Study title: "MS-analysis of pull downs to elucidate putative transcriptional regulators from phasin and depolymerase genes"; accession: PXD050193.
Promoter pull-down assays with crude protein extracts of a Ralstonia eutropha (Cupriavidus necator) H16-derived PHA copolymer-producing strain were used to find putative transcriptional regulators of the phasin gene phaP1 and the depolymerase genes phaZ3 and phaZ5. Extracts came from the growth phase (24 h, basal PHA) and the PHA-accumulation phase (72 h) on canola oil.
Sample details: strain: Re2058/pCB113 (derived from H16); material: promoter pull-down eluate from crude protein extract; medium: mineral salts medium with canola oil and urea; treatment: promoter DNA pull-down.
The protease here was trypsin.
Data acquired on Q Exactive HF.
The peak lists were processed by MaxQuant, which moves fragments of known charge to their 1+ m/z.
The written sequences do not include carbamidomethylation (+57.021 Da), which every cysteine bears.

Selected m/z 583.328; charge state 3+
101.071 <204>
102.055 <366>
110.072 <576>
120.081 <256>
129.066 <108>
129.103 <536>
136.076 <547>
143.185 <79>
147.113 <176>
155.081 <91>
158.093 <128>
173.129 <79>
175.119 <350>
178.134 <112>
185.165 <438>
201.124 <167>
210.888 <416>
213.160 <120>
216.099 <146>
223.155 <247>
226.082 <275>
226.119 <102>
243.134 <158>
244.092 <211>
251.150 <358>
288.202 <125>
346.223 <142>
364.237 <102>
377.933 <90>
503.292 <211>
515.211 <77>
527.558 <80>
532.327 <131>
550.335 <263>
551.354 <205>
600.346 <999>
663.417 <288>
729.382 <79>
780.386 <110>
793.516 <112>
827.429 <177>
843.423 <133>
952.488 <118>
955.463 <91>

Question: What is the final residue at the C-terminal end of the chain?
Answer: Arginine [R].

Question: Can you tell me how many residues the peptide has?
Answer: 16 residues long.

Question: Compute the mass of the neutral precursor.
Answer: 1746.962 Da, which is the difference m/z − 1.00728 multiplied by 3.

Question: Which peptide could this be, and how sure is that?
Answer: {"HIISVLLENEPGALSR": "99%"}

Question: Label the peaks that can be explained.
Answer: 175.119: y1, 503.292: y5, 600.346: y6, 729.382: y7, 843.423: y8, 251.150: b2, 364.237: b3, 550.335: b5, 663.417: b6, 158.093: y1-NH3, 346.223: b3-H2O, 532.327: b5-H2O, 223.155: a2, 101.071: GA-CO internal, 129.066: GA internal, 155.081: PG internal, 173.129: IS-CO internal, 185.165: VL-CO internal, 201.124: IS internal, 213.160: VL internal, 216.099: EN-CO internal, 226.082: EN-H2O internal, 226.119: PGA internal, 243.134: LE internal, 244.092: EN internal, 102.055: Imm-E, 110.072: Imm-H

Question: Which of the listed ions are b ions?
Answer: b2, b3, b5 and b6.